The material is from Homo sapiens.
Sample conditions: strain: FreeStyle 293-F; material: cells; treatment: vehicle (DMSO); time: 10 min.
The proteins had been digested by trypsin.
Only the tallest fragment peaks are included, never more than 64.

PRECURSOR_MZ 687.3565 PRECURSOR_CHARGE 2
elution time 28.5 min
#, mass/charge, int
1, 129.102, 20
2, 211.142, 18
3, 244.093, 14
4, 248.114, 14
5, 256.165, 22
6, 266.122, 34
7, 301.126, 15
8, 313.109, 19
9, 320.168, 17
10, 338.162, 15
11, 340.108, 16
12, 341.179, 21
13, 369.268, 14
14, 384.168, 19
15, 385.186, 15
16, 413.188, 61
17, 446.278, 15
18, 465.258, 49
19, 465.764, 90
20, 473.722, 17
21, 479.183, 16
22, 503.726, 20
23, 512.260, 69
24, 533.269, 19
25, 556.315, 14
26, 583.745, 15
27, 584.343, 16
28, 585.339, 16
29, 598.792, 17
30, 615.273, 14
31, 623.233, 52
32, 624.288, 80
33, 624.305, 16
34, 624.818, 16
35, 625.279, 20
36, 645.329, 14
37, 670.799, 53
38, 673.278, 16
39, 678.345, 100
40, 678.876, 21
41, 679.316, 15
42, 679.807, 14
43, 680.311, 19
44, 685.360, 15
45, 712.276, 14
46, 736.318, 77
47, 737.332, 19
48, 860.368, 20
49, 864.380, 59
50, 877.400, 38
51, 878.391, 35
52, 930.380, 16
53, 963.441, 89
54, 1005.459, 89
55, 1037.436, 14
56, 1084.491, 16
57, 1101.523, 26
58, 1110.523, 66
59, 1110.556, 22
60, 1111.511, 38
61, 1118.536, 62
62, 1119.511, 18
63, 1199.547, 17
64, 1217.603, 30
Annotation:
- a1, 129.102
- b2, 256.165
- y4, 446.278
- b5, 584.343
- precursor-H2O++, 678.345
- y8-NH3, 860.368
- y8, 877.400
- y9, 1005.459
- y10-NH3, 1101.523
- y10, 1118.536
- y11, 1217.603
Possible peptides: {"[Carbamidomethyl]-VVIQSNDDIASR": "more likely than not, 80%"}
Precursor neutral mass: 1372.698 Da